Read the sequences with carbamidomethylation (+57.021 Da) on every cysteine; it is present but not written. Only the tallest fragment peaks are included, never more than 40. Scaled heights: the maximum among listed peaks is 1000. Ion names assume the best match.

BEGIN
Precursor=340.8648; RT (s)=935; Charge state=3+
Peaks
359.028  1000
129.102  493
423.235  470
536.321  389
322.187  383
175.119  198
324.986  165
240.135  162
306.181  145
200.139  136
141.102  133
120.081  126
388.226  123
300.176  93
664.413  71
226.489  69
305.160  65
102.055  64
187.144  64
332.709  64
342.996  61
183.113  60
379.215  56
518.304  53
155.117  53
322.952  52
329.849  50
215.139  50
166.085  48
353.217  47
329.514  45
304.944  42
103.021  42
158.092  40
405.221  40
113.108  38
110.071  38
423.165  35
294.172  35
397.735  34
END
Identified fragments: y3 (423.235); y4 (536.321); y2 (322.187); y1 (175.119); a2 (200.139); imm. F (120.081); y6-H2O++ (388.226); y5 (664.413); y2-NH3 (305.160); imm. E (102.055); internal LT-CO (187.144); y5++ (332.709); y4-H2O (518.304); internal LT (215.139); y1-NH3 (158.092); y3-H2O (405.221)
Assignment: NLEKLTFR - 0.99
Mods: none; Molecular formula: C46H77N13O13; Precursor error: -3.7 ppm; Explained intensity: 44%; Backbone bonds with an ion: 5 of 7; Protein: Protein DIA2 (DIA2, Q08496); Protein positions: 511-518; Residues the ladder does not order: N1-E3

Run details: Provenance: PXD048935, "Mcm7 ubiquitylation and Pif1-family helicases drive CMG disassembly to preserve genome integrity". The sample was taken from Saccharomyces cerevisiae. Conditions of this sample: strain: W303 background; material: cell extract immunoprecipitate; time: mid S-phase; extract: IgG immunoprecipitation, gel lane cut into 40 slices. Proteins were subjected to digestion with trypsin. Data were collected on Orbitrap Exploris 480.